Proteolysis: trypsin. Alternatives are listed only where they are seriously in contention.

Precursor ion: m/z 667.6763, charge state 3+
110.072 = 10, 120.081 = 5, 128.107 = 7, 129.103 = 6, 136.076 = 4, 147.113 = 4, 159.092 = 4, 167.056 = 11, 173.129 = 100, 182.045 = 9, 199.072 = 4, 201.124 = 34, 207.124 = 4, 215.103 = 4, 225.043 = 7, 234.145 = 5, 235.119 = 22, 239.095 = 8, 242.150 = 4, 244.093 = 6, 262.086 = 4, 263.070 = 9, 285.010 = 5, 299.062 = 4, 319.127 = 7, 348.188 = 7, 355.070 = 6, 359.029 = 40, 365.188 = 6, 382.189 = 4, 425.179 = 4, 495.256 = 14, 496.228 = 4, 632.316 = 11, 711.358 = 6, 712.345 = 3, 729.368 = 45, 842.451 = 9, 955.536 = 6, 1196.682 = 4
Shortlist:
1) SIVDM[+15.9949]NEGALLLPHFNSK, 99%
Modified residues: oxidation on M5 | Molecular formula: C88H141N23O28S | Mass error: +1.7 ppm | Share of listed intensity explained: 74% | Cleavages seen: 10 of 17 | Observed mass: 2000.007 Da | Stretches of unproven order: S1-I2, V3-E7, G8-L10
Peak identities: 147.113 is y1 | 234.145 is y2 | 348.188 is y3 | 495.256 is y4 | 632.316 is y5 | 729.368 is y6 | 365.188 is y6++ | 842.451 is y7 | 955.536 is y8 | 1196.682 is y11 | 201.124 is b2 | 129.103 is y1-H2O | 711.358 is y6-H2O | 712.345 is y6-NH3 | 173.129 is a2 | 207.124 is int. PH-CO | 215.103 is int. VD | 235.119 is int. PH | 242.150 is int. GAL | 244.093 is int. NE | 262.086 is int. M[+15.9949]N | 263.070 is int. DM[+15.9949] | 382.189 is int. PHF | 496.228 is int. PHFN | 110.072 is Imm-H | 120.081 is Imm-F